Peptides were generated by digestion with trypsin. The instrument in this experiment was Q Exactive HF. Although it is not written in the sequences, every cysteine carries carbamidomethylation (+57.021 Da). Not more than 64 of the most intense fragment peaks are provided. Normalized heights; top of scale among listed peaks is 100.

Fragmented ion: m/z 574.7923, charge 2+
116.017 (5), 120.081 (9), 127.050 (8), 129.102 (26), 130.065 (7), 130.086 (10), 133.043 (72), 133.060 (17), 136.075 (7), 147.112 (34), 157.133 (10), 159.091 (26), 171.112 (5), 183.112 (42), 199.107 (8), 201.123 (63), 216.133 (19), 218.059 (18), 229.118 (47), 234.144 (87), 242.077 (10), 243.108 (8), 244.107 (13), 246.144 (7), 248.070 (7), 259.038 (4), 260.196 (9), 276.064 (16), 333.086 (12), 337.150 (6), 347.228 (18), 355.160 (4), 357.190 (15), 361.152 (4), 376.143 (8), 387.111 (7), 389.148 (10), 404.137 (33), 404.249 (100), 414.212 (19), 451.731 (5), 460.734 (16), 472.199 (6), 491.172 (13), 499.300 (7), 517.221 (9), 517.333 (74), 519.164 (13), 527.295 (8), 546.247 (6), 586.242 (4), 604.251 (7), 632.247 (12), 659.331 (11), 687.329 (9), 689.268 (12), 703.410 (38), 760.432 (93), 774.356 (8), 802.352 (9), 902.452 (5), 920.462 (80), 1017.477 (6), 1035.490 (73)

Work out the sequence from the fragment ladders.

Converting the precursor at m/z 574.7923 (2+) to neutral mass gives 1147.570 Da.

y ions: C-terminus first, starting mass water plus a proton (19.018):
y1 147.112: +128.094 = K
y2 234.144: +87.032 = S
y3 347.228: +113.084 = L/I
y4 404.249: +57.021 = G
y5 517.333: +113.084 = L/I
y6 703.410: +186.077 = W
y7 760.432: +57.022 = G
y8 920.462: +160.030 = C(+57.02)
y9 1035.490: +115.028 = D
Going from the last y ion to the whole peptide (MH+): 113.09 = L/I

b series, N-terminal end first, starting from the mass of a proton (1.007):
b2 229.118: +228.111 = possibly D + L/I, or E + V, or M + P
b3 389.148: +160.030 = C(+57.02)
b5 632.247: +243.099 = possibly D + Q, or E + N, or G + W
b7 802.352: +170.105 = possibly A + V, or G + L/I
Spacing between the final b ion and MH+ minus water: 328.21 = an unresolved gap

The matching peptide is LDCGWLGISK; 1147.570 Da is its calculated mass. The masses do not tell L from I, so that choice is not read from the ladders.

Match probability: 99%
Fragment annotation:
147.112	y1
234.144	y2
347.228	y3
404.249	y4
517.333	y5
703.410	y6
760.432	y7
920.462	y8
460.734	y8^2
1035.490	y9
229.118	b2
389.148	b3
632.247	b5
802.352	b7
129.102	y1-18
130.086	y1-17
216.133	y2-18
902.452	y8-18
451.731	y8-18^2
1017.477	y9-18
201.123	a2
361.152	a3
604.251	a5
774.356	a7
171.112	internal LG
218.059	internal CG
244.107	internal GW
248.070	internal DC-28
276.064	internal DC
333.086	internal DCG
357.190	internal GWL
404.137	internal CGW
414.212	internal GWLG
517.221	internal CGWL
519.164	internal DCGW
133.043	imm C(cam)
159.091	imm W